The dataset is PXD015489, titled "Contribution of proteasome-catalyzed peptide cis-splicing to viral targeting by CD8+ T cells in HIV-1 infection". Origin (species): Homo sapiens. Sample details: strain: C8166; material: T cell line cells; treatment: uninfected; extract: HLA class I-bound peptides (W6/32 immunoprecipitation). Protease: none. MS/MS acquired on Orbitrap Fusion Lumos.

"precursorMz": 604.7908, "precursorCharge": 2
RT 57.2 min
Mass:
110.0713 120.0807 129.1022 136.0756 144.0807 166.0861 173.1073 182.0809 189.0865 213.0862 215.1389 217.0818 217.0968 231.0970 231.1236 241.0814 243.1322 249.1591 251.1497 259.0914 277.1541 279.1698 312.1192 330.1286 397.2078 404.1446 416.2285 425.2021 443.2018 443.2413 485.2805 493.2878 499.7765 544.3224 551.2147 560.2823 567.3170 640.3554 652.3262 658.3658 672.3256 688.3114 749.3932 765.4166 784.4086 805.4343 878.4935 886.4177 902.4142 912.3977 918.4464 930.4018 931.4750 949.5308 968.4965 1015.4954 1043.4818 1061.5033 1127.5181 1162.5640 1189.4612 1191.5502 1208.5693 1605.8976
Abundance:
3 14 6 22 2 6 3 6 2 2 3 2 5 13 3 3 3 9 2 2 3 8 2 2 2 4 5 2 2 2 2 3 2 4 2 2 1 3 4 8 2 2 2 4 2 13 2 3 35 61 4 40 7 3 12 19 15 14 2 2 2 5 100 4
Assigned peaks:
- prec, 1208.5693
- b7-H2O, 912.3977
- b7, 930.4018
- a7, 902.4142
- imm Y, 136.0756
- imm F, 120.0807
- y6, 805.4343
- y7, 968.4965
- y5, 658.3658
- y2, 279.1698
- y1, 166.0861
- y3, 416.2285
- b3, 404.1446
- y4, 544.3224
- imm H, 110.0713
- internal-NKHI, 493.2878
- b2, 241.0814
- internal-HI, 251.1497
- b4, 551.2147
- a2, 213.0862
ID: [-17.0265]-QEYFNKHIF - secure
Modifications: cyclisation to pyroglutamate on the N-terminus
Calculated monoisotopic mass: 1207.5662 Da
Matched intensity: 66%
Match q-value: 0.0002
Protein match: Unconventional myosin-X (MYO10, Q9HD67)
Location: 459-467
Protein's organism: Homo sapiens
Precursor neutral mass: 1207.567 Da